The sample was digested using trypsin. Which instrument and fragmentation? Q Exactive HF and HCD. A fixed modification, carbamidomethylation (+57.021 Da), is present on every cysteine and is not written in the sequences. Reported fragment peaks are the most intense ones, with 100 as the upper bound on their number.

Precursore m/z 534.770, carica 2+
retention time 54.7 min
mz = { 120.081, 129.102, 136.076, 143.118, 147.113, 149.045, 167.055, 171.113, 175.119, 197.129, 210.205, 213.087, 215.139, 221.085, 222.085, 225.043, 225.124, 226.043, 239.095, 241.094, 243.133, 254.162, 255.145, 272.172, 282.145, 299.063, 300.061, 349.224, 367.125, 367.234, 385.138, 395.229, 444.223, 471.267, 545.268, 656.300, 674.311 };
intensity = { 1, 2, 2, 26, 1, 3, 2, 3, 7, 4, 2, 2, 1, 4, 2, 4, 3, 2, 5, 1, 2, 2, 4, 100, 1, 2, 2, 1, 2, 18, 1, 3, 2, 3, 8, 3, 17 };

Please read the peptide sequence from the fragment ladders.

The precursor's neutral mass is 1067.525 Da, given m/z 534.770 and charge 2+.

y ladder from the C-terminus, baseline water + proton = 19.018:
y1 175.119: +156.101 = R
y2 272.172: +97.053 = P
y4 444.223: +172.051 = a gap, perhaps D + G
y5 545.268: +101.045 = T
y6 674.311: +129.043 = E
MH+ minus the last y ion: 394.22 = a gap (residues unknown)

In the b series, reading runs from the N-terminus and begins at a proton (1.007):
b(n) 225.124: +224.117 = a gap (residues unknown)
b(n) 282.145: +57.021 = G
b(n) 395.229: +113.084 = L/I

Combined: <224.117>GLET<172.051>PR. These steps give only the mass of each gap. Read L as L or I.

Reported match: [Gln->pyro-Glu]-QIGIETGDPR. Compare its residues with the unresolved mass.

224.117: [Gln->pyro-Glu]-QI, 224.116 by calculation
172.051: GD, 172.048 by calculation
The whole peptide comes to 1067.525 Da, against 1067.525 measured.

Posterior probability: 99%
What each peak is: {"175.119": "y1", "272.172": "y2", "444.223": "y4", "545.268": "y5", "674.311": "y6", "225.124": "b2", "282.145": "b3", "395.229": "b4", "254.162": "y2-H2O", "255.145": "y2-NH3", "656.300": "y6-H2O", "197.129": "a2", "367.234": "a4", "143.118": "int(IG-CO)", "171.113": "int(IG)", "213.087": "int(DP)", "215.139": "int(IE-CO)", "243.133": "int(IE)"}